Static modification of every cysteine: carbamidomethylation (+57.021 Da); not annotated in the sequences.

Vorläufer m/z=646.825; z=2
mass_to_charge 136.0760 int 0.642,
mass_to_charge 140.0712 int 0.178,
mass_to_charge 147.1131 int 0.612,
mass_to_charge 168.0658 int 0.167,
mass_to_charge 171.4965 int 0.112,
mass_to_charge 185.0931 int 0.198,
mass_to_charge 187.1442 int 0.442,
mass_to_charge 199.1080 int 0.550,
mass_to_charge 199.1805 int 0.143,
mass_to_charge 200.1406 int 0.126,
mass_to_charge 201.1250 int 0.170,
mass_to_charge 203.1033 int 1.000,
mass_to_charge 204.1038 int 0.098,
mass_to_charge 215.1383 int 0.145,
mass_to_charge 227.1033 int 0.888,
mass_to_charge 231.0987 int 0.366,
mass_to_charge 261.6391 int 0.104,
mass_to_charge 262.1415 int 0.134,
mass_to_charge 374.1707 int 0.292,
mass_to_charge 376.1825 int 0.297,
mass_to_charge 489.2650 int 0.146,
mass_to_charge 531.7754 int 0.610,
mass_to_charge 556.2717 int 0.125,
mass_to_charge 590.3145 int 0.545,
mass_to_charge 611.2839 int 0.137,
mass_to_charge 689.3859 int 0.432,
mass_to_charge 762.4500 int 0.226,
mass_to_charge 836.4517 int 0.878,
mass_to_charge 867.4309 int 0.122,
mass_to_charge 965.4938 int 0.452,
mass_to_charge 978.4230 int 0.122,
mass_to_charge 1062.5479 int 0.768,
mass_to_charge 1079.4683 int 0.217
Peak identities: y1 147.11; y2 262.14; y3 376.18; y4 489.27; y5 590.31; y6 689.39; y7 836.45; y8 965.49; y9 1062.55; y9 2+ 531.78; b2 231.10; a2 203.10; TI-CO internal 187.14; EP-CO internal 199.11; VT internal 201.13; TI internal 215.14; EP internal 227.10; PEF internal 374.17
Putative peptide: TEPEFVTINDK
P(correct): 0.99
Modifications: none
Calculated monoisotopic mass: 1291.6296 Da
Backbone bonds with an ion: 9 of 10
Residues the ladder does not order: T1-E2

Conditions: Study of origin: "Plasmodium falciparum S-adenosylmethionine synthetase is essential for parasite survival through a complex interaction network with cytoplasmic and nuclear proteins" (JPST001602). Sample conditions: organism: Plasmodium falciparum; strain: NF54; extract: streptavidin pull-down of biotinylated proteins; method: nanoLC-MS/MS Orbitrap Exploris 480 DDA positive mode. Protein cleavage by trypsin. The peptide ions were fragmented by HCD.